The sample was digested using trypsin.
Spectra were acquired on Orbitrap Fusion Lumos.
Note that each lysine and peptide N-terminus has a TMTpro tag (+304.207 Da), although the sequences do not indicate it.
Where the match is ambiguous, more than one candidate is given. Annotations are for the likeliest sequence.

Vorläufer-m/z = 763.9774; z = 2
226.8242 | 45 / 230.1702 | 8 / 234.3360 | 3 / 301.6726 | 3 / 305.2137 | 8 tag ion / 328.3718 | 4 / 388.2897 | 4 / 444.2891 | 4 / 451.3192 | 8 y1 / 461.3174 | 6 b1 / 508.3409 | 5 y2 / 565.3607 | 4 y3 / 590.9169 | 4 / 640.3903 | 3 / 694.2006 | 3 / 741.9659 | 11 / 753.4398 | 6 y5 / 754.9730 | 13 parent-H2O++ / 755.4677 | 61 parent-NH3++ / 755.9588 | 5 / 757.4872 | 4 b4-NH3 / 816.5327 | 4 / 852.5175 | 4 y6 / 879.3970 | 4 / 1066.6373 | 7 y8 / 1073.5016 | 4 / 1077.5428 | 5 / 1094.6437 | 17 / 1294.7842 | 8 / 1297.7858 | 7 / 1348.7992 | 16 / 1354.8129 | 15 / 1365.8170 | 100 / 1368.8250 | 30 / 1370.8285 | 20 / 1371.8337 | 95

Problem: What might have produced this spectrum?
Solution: RLTVSTGGK (prob. 99%)

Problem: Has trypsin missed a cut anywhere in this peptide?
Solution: Missed sites: 1, after R1.